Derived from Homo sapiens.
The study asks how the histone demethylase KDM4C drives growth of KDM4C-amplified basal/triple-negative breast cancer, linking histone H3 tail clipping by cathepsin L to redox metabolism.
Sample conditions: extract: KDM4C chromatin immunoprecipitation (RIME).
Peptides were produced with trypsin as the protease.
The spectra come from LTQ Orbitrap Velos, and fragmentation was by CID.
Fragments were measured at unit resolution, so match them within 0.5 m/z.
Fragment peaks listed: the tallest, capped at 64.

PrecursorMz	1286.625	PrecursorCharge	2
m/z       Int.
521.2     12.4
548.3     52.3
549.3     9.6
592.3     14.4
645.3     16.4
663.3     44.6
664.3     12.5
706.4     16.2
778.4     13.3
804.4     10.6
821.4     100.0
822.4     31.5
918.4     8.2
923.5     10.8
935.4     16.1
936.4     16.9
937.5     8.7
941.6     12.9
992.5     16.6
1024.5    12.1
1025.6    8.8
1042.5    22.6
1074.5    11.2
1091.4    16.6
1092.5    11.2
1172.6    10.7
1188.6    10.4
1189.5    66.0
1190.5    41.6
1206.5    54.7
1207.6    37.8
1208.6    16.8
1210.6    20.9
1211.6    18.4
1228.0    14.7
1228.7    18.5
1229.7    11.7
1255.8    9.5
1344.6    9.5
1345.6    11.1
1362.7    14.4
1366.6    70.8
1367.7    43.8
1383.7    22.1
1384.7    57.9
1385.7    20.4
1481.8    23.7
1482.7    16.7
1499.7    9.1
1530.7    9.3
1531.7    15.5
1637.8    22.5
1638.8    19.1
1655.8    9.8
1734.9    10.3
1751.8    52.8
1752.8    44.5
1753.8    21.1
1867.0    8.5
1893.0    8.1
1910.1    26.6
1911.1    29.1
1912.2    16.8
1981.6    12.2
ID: none found
Neutral mass: 2571.235 Da